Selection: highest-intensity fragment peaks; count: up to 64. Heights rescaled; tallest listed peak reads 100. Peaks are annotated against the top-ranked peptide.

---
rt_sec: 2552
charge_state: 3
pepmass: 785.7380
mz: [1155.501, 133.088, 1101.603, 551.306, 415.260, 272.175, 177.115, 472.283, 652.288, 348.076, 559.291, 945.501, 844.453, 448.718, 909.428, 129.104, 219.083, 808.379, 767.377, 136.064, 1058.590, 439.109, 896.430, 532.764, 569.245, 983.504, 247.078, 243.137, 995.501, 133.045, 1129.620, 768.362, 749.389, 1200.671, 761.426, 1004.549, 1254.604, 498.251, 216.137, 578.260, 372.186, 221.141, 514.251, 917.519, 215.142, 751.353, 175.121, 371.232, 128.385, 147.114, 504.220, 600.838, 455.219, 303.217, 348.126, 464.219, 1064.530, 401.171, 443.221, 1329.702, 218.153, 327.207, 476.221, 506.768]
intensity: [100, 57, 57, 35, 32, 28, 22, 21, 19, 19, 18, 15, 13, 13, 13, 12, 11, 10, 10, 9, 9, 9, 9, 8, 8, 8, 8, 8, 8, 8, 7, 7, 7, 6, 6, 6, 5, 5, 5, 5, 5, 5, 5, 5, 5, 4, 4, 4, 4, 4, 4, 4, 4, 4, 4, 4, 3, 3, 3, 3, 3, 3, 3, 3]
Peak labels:
175.121 y1
303.217 y2
761.426 y6
917.519 y8
1004.549 y9
1101.603 y10
551.306 y10(2+)
1200.671 y11
600.838 y11(2+)
983.504 y17(2+)
749.389 b7
896.430 b8
448.718 b8(2+)
995.501 b9
498.251 b9(2+)
1254.604 b11
133.045 imm(C(cam))
Top hit: SSSKPYVM(+15.99)VC(+57.02)VPSGVTEVEKR (99%)
Formula: C100H167N27O34S2; Monoisotopic mass: 2354.1610 Da; Error: +13.2 ppm; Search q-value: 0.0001; Precursor neutral mass: 2354.192 Da; Order taken from the database: S1-K4, P5-V7, G14-V15, T16-E19

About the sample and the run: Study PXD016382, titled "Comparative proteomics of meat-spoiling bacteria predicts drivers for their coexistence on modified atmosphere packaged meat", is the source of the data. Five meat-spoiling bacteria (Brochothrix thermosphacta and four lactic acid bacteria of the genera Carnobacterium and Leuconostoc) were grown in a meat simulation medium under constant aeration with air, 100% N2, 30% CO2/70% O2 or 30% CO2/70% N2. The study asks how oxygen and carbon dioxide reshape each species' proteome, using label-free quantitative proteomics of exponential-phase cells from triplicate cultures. The sample: material: bacterial cells; medium: meat simulation medium; time: exponential growth phase. The digestion used trypsin. Fragmentation was carried out by HCD, with Q Exactive HF-X as the instrument.